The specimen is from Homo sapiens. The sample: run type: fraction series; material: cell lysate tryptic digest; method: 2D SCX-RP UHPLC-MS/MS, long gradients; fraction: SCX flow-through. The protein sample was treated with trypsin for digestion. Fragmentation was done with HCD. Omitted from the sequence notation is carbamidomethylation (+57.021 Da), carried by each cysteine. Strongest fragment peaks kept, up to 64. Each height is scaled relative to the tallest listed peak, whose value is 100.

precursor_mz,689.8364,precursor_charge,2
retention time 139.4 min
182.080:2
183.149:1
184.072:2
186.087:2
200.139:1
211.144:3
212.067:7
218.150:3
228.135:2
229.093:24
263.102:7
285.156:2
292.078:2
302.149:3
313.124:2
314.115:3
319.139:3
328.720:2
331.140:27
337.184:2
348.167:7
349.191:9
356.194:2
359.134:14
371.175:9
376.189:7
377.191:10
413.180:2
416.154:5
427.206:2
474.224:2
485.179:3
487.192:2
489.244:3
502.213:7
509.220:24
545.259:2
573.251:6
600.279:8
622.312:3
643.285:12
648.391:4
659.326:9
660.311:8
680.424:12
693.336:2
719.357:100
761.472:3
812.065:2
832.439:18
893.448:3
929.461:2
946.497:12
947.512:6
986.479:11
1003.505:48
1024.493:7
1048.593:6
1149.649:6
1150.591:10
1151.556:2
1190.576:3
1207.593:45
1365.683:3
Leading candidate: (+43.01)-QGFGNLPICMAK
Confidence in the match: 0.99
Competing matches: none close
PTMs: carbamylation on the N-terminus | Elemental formula: C59H95N17O17S2 | Monoisotopic mass: 1377.6533 Da | Error: +3.6 ppm | Share of listed intensity explained: 68% | Observed mass: 1377.658 Da
Fragment matches: y2+ (218.150) | y3+ (349.191) | y4+ (509.220) | y5+ (622.312) | y6+ (719.357) | y7+ (832.439) | y9+ (1003.505) | y11+ (1207.593) | b2+ (229.093) | b6+ (660.311) | y2-H2O+ (200.139) | y8-NH3+ (929.461) | y9-NH3+ (986.479) | y11-NH3+ (1190.576) | b2-NH3+ (212.067) | b3-NH3+ (359.134) | b4-NH3+ (416.154) | b6-NH3+ (643.285) | a3+ (348.167) | int. LP-CO (183.149) | int. LP (211.144) | int. NL (228.135) | int. GNL (285.156) | int. CM (292.078) | int. FGN (319.139) | int. PIC (371.175) | int. PICM (502.213) | int. PICMA (573.251)